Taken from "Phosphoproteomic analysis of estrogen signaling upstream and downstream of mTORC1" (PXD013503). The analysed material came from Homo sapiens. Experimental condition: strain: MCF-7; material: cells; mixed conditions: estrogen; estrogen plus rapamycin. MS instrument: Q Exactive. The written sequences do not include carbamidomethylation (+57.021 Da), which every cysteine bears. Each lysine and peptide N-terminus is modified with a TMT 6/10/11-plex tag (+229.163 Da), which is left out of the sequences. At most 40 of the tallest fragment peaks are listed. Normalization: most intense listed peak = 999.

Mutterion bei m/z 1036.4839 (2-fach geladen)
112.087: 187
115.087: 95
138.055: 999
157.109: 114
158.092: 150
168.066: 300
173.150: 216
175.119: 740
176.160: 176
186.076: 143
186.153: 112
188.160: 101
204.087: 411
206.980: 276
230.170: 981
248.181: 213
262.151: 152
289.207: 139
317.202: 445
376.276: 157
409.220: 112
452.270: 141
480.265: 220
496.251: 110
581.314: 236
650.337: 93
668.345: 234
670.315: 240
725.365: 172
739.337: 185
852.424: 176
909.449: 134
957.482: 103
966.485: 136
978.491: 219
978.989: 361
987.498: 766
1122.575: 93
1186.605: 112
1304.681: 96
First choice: SYTSGPGSRIS[+79.9663]SSSFSR (fairly high) / SYTSGPGSRISSS[+79.9663]SFSR (very low)
Modifications: phosphorylation on S11
Formula: C81[13C]4H136N24[15N]O33P
Monoisotopic mass: 2070.9575 Da
Organism: Homo sapiens
Measured neutral mass: 2070.953 Da
Fragment ions under the best match: y1 at 175.119, y2 at 262.151, y3 at 409.220, y4 at 496.251, y6 at 670.315, b1 at 317.202, b2 at 480.265, b3 at 581.314, b4 at 668.345, b5 at 725.365, b9 at 1122.575, y1-H2O at 157.109, y1-NH3 at 158.092, y7-H3PO4 at 739.337, y8-H3PO4 at 852.424, b4-H2O at 650.337, b11-H3PO4 at 1304.681, a1 at 289.207, a2 at 452.270, p-H3PO4^2+ at 987.498, imm. R-NH3 at 112.087, whole tag at 230.170